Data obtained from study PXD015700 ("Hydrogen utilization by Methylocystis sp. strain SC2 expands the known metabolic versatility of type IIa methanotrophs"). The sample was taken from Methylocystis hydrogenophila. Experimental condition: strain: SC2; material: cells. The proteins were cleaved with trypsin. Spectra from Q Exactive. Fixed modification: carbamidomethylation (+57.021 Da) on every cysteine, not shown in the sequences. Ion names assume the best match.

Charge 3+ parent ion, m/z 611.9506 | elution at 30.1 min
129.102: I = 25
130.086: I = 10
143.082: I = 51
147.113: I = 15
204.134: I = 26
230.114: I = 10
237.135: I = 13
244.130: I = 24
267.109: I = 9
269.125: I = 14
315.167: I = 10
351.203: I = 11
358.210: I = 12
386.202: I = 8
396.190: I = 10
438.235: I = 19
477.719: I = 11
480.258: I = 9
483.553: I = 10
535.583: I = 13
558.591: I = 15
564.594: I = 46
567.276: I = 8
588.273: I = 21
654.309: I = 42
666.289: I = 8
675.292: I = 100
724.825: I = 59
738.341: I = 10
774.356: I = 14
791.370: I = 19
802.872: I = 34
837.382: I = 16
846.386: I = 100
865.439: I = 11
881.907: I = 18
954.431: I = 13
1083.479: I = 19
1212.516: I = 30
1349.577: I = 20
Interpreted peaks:
147.113,y1
204.134,y2
351.203,y3
438.235,y4
567.276,y5
654.309,y6
791.370,y7
396.190,y7^2
954.431,y8
477.719,y8^2
1083.479,y9
1212.516,y10
1349.577,y11
675.292,y11^2
724.825,y12^2
774.356,y13^2
802.872,y14^2
535.583,y14^3
846.386,y15^2
564.594,y15^3
881.907,y16^2
588.273,y16^3
143.082,b2
230.114,b3
386.202,b5
129.102,y1-H2O
130.086,y1-NH3
666.289,y11-H2O^2
837.382,y15-H2O^2
269.125,b4-H2O
358.210,a5
237.135,internal-VH
244.130,internal-SGV
267.109,internal-HE
315.167,internal-ASGV
Peptide call: AASGVVHEEYHSESFGK
How sure: 99%
Competing matches: n/a
Share of listed intensity explained: 94%
Bonds covered: 16 of 16
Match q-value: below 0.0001
Stretches of unproven order: none